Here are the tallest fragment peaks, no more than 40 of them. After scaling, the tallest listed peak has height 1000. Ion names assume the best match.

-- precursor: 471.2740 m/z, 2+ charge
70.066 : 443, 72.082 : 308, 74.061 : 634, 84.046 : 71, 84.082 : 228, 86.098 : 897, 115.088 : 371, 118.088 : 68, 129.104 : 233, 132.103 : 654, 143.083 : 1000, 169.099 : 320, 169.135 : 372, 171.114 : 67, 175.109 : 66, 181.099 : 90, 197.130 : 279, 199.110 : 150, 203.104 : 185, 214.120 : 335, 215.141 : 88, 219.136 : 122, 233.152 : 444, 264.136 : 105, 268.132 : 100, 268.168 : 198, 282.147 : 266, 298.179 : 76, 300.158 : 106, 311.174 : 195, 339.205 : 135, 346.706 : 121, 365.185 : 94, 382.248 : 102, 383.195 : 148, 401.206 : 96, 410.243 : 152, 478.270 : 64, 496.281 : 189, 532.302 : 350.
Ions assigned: y1 +L 132.103, y2 +T 233.152, y5 +PTT 532.302, b2 +AA 143.083, b3 +A 214.120, b4 +P 311.174, b5 +V 410.243, y2-H2O 215.141, a2 115.088, a5 382.248, internal AP 169.099, internal PV-CO 169.135, internal PT-CO 171.114, internal TT-CO 175.109, internal PT-H2O 181.099, internal PV 197.130, internal PT 199.110, internal TT 203.104, internal APV 268.168, internal PTT-H2O 282.147, internal VPT 298.179, internal PTT 300.158, internal AAPV 339.205, internal PTTT 401.206, internal PVPTT 496.281, imm. P 70.066, imm. V 72.082, imm. T 74.061, imm. L/I 86.098
Putative peptide: AAAPVPTTTL
Match probability: 99%
PTMs: none
Elemental formula: C42H72N10O14
Calculated mass: 940.5229 Da
Error: +11.1 ppm
Matched intensity: 86%
Bonds covered: 6 of 9
Protein's organism: Homo sapiens
Stretches of unproven order: P6-T8

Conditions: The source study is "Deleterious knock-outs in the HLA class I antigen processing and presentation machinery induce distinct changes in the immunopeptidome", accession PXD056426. This one is from Homo sapiens. Protease digestion: not performed. Instrument used: Q Exactive HF. Fragmentation used: HCD.